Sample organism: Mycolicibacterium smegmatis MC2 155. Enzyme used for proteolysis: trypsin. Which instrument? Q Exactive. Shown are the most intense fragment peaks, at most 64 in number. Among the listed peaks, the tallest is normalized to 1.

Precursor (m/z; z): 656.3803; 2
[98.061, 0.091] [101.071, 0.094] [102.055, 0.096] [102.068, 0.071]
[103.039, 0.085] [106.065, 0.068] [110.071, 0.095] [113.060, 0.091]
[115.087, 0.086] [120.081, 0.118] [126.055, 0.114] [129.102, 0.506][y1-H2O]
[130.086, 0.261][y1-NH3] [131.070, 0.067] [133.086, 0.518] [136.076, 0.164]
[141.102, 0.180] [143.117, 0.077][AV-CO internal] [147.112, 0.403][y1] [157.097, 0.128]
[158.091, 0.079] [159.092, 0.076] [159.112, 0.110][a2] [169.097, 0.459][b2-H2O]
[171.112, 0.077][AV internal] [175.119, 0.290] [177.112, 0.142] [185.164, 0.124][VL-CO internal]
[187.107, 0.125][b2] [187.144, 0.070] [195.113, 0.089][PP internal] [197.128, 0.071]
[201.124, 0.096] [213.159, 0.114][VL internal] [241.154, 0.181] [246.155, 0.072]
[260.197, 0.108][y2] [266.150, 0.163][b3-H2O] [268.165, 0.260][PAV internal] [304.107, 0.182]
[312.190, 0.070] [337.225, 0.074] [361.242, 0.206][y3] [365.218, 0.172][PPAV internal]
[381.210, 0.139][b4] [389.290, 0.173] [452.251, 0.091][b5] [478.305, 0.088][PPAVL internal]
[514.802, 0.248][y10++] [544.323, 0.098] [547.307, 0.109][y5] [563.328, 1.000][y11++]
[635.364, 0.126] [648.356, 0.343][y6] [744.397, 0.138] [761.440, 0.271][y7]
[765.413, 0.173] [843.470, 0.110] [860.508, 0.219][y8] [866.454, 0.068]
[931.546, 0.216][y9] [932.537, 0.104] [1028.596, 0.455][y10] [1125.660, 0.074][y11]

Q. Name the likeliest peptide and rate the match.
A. {"VSPPAVLTADTLK": "very strong, 99%"}

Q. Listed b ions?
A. b2, b4 and b5.

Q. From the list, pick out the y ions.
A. y1, y2, y3, y5, y6, y7, y8, y9, y10 and y11.